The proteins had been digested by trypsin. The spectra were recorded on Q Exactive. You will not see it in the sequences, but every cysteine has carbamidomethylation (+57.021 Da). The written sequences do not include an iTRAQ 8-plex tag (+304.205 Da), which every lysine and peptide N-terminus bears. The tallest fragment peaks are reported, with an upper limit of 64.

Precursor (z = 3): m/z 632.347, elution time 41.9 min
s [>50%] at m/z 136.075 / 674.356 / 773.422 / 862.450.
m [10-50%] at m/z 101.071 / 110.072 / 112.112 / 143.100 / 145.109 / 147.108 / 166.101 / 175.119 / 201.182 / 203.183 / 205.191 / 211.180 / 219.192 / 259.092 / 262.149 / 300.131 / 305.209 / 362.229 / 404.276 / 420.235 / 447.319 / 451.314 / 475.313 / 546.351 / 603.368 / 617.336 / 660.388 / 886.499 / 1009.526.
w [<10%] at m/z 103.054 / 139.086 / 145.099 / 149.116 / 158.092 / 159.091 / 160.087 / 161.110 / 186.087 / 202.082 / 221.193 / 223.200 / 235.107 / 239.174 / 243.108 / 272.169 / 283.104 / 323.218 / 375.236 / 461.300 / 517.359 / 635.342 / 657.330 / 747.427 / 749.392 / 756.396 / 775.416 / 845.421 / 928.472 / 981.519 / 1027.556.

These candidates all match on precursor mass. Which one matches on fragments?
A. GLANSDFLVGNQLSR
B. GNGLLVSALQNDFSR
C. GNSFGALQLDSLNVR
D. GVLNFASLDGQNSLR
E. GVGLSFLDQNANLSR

A - GLANSDFLVGNQLSR. Matches (b and y ions) = 14 for A, 3 for B, 2 for C, 6 for D and 6 for E.

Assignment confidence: firm
Ions assigned: 674.36 y6 | 862.45 b6 | 773.42 y7 | 475.31 b2 | 362.23 b1 | 546.35 b3 | 1009.53 b7 | 175.12 y1 | 617.34 y5 | 447.32 a2 | 262.15 y2 | 305.21 tag ion | 101.07 immonium Q | 886.50 y8 | 660.39 b4 | 300.13 internal GNQ | 981.52 a7 | 186.09 internal AN | 158.09 y1-NH3 | 657.33 y6-NH3 | 375.24 y3 | 756.40 y7-NH3 | 202.08 internal NS | 243.11 internal NQ | 845.42 b6-NH3 | 747.43 b5